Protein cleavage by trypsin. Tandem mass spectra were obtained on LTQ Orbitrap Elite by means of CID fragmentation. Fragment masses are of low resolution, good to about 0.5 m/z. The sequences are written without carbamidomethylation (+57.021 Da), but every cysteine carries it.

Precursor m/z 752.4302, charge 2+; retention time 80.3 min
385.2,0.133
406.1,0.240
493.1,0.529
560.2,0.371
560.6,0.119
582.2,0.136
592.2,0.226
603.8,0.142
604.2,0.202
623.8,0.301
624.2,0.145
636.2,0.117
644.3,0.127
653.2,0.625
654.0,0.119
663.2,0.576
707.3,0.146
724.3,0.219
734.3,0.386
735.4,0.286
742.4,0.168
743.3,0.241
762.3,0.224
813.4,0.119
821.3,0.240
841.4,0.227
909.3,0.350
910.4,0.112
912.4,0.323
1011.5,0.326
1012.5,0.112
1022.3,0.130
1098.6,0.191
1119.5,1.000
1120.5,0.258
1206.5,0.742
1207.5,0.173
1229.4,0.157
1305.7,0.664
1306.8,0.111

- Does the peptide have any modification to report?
  No modification to report.

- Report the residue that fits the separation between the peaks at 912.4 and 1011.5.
  Between the peaks lies a gap of 99.1, matching valine (V), for which the residue mass is 99.1.

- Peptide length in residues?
  It has 15 residues.

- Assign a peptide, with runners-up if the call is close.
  {"VVVSPLFVAVSGSSR": 0.99}

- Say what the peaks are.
  1119.5 (y11), 1206.5 (y12), 1305.7 (y13), 653.2 (y13++), 663.2 (y7), 493.1 (y5), 560.2 (y11++), 909.3 (y9), 1011.5 (b10), 912.4 (b9), 1120.5 (y11 isotope), 743.3 (prec-H2O++), 406.1 (y4), 841.4 (b8), 592.2 (y6), 762.3 (y8), 724.3 (b7-H2O), 604.2 (y12++), 1098.6 (b11), 1207.5 (y12 isotope), 742.4 (b7), 385.2 (b4), 1022.3 (y10), 644.3 (y13-H2O++), 813.4 (a8), 910.4 (y9 isotope), 1012.5 (b10 isotope), 1306.8 (y13 isotope)

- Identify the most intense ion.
  The peak at m/z 1119.5 is y11: the last 11 residues (PLFVAVSGSSR), charge 1+.

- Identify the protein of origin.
  Glutamate--tRNA ligase (gltX, B5ZQW4, Rhizobium leguminosarum), residues 436 to 450 (shared; other genes: 1).

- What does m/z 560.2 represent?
  Identity of m/z 560.2: y11++ - the last 11 residues (PLFVAVSGSSR), charge 2+.

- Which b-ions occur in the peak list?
  b4, b7, b8, b9, b10 and b11.